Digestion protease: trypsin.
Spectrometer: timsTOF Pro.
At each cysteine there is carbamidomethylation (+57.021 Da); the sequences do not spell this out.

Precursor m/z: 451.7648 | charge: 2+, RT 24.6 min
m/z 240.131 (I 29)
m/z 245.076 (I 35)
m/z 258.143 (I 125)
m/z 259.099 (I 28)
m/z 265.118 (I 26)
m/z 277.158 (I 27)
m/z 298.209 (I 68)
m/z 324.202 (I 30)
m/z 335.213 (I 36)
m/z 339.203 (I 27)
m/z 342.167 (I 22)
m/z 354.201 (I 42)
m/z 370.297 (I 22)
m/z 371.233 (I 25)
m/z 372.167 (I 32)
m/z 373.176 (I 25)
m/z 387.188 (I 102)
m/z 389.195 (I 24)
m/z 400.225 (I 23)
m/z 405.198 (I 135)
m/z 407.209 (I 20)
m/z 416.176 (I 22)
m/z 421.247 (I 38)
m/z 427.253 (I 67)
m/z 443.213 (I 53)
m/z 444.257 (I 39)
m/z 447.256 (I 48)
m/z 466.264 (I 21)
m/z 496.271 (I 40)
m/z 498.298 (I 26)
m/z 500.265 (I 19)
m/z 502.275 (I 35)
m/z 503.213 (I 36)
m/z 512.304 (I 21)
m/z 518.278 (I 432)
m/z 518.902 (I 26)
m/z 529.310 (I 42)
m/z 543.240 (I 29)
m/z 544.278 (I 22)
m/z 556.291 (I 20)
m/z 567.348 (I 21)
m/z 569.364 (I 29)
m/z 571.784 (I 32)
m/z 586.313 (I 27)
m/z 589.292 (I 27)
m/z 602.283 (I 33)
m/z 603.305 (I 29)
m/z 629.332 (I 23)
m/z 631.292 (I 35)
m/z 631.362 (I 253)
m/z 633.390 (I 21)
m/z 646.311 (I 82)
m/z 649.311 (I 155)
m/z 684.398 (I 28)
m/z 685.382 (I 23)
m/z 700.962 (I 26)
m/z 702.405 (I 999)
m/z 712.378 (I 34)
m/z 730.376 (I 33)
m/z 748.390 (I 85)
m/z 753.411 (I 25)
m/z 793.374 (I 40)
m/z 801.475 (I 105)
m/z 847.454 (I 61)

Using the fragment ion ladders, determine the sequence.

Precursor neutral mass is 901.515 Da (m/z 451.7648, charge state 2+).

y fragments, read from the C-terminus, starting with one water and one proton (19.018):
y 405.198: +386.180 = a gap that this step does not resolve
y 518.278: +113.080 = L/I
y 631.362: +113.084 = L/I
y 702.405: +71.043 = A
y 801.475: +99.070 = V
The whole peptide (MH+) lies 101.05 above the last y ion, matching T

Sequence with mass gaps: TVALL<386.180>. L = Leu or Ile.

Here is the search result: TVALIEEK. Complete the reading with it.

The gap of 386.180 is EEK, calculated 386.180.
The whole peptide comes to 901.512 Da, against 901.515 measured.

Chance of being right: 0.99
Peak labels: 258.14: y2-H2O, 387.19: y3-H2O, 405.20: y3, 427.25: internal ALIE, 500.27: y4-H2O, 518.28: y4, 631.36: y5, 684.40: y6-H2O, 685.38: y6-NH3, 702.41: y6, 801.48: y7